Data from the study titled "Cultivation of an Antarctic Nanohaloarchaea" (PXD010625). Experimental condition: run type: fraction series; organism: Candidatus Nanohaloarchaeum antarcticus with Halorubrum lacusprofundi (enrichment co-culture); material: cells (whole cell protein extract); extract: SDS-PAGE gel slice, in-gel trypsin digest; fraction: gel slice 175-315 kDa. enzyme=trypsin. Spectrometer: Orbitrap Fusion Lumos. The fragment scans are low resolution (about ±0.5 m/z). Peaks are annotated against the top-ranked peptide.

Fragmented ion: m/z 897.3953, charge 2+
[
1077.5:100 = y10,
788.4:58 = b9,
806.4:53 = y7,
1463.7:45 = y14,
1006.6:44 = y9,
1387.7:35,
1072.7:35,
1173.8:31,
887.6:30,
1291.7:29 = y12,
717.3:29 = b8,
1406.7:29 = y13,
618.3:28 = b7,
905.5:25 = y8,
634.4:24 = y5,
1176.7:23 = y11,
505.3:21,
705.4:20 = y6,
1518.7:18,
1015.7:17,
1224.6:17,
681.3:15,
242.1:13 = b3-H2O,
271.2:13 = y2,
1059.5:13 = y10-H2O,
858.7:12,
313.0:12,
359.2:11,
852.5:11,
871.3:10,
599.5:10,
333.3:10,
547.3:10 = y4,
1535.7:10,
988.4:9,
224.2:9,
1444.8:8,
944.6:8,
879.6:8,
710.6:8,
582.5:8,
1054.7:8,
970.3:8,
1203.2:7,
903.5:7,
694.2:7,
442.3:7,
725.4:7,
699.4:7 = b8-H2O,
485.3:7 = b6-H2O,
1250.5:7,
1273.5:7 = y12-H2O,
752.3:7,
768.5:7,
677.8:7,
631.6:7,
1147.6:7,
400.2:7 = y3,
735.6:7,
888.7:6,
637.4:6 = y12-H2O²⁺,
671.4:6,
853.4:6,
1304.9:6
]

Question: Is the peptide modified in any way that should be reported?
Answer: None to report.

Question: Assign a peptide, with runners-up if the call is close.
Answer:
  GTTAGDDVATVTASFEHD, almost certain

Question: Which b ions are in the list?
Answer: b7, b8 and b9.

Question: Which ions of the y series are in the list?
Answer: y2, y3, y4, y5, y6, y7, y8, y9, y10, y11, y12, y13 and y14.

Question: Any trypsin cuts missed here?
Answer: None present.